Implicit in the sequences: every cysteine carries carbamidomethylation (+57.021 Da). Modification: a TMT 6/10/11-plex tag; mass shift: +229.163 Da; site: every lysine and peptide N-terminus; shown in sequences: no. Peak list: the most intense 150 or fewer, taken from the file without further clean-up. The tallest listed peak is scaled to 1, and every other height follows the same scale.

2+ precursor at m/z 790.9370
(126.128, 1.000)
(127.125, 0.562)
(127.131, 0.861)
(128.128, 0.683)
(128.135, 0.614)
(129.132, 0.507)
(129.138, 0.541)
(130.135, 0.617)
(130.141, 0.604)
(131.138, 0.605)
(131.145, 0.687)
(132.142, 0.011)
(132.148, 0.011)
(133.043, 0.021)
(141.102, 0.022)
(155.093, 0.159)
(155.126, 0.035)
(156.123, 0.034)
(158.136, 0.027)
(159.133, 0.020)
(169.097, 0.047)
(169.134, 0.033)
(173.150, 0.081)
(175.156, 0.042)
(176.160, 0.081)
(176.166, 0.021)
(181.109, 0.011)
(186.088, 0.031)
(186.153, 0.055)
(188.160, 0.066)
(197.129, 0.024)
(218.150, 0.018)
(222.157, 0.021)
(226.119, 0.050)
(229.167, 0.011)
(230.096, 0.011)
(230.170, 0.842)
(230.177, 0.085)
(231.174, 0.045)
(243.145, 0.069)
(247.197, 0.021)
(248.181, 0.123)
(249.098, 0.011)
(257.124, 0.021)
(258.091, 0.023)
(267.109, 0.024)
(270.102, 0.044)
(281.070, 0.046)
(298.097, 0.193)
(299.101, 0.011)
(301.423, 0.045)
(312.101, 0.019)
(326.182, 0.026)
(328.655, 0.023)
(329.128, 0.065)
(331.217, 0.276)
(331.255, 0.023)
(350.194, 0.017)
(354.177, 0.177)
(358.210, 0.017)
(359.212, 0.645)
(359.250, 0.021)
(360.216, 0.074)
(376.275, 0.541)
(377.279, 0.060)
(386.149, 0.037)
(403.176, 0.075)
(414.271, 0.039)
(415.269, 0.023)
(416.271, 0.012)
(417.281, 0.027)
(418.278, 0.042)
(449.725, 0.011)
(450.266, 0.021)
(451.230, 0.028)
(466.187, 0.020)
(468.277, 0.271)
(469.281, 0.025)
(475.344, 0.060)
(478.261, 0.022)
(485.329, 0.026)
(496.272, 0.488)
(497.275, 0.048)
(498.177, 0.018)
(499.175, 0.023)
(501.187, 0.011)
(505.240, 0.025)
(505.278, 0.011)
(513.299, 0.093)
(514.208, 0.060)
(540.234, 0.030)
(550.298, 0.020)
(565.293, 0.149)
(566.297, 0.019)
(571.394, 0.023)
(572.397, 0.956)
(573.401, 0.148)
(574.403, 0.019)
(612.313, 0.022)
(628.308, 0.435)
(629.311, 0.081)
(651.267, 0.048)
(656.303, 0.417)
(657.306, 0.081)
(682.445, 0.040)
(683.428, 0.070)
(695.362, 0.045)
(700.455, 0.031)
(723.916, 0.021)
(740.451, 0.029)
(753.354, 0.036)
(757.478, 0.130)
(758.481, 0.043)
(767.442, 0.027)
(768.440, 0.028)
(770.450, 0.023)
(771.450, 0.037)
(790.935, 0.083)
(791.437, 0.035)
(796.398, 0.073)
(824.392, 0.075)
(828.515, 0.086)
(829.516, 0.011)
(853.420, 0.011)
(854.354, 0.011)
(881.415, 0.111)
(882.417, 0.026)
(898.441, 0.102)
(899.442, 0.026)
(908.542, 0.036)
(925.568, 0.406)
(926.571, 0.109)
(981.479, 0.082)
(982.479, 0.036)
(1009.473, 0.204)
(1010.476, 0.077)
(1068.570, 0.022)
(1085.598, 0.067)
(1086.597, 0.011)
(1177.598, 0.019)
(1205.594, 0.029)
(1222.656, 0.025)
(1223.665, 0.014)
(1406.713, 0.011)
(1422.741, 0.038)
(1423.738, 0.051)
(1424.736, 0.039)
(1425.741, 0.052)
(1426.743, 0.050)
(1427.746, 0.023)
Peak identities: 126.13 (reporter ion), 572.40 (y3), 127.13 (reporter ion), 230.17 (intact tag), 131.15 (reporter ion), 128.13 (reporter ion), 359.21 (b1), 130.14 (reporter ion), 128.14 (reporter ion), 131.14 (reporter ion), 130.14 (reporter ion), 127.13 (reporter ion), 129.14 (reporter ion), 376.28 (y1), 129.13 (reporter ion), 496.27 (b2), 628.31 (a3), 656.30 (b3), 925.57 (y7), 331.22 (a1), 468.28 (a2), 1009.47 (b7), 298.10 (internal HC), 354.18 (internal PAGQ), 573.40 (y3 iso1), 757.48 (y5), 881.42 (b6), 926.57 (y7 iso1), 828.52 (y6), 790.94 (parent²⁺), 981.48 (a7), 657.31 (b3 iso1), 629.31 (a3 iso1), 1010.48 (b7 iso1), 824.39 (b5), 360.22 (b1 iso1), 796.40 (a5), 683.43 (y4-NH3), 1085.60 (y8), 329.13 (internal CPA), 377.28 (y1 iso1), 475.34 (y2), 226.12 (internal QP), 497.28 (b2 iso1), 169.10 (internal PA), 231.17 (intact tag iso1), 270.10 (internal HC-CO), 758.48 (y5 iso1), 682.45 (y4-H2O), 386.15 (internal CPAG), 908.54 (y7-NH3), 982.48 (a7 iso1), 753.35 (b4), 791.44 (parent²⁺ iso1), 169.13 (internal PV-CO), 700.46 (y4), 186.09 (internal GQ), 740.45 (y5-NH3), 1205.59 (b9), 451.23 (internal PAGQP), 882.42 (b6 iso1), 1222.66 (y9), 469.28 (a2 iso1), 505.24 (b7²⁺), 197.13 (internal PV), 258.09 (internal CP), 141.10 (internal PA-CO), 478.26 (b2-H2O), 1068.57 (y8-NH3), 257.12 (internal AGQ), 133.04 (imm(C(cam))), 359.25 (y1-NH3), 466.19 (internal HCPA), 550.30 (internal PAGQPV), 1177.60 (a9), 574.40 (y3 iso2), 1223.67 (y9 iso1), 299.10 (internal HC iso1), 230.10 (internal CP-CO), 829.52 (y6 iso1), 853.42 (a6), 132.15 (reporter ion iso1), 1086.60 (y8 iso1), 132.14 (reporter ion iso1)
Rank 1: EHCPAGQPVK (confident, 99%)
PTMs: only the fixed ones | Chemical formula: C63[13C]8H115N17[15N]2O19S | Calculated monoisotopic mass: 1579.8546 Da | Error: +3.0 ppm | Matched intensity: 86% | Protein: Pre-mRNA-processing-splicing factor 8 (Prpf8, Q99PV0) | Residues: 433-442 | Species: Mus musculus | Order not fixed by the main ion series: none

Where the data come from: The sample under study is from Mus musculus. The protein sample was treated with trypsin for digestion. Fragment spectra were generated by HCD and measured on Q Exactive HF.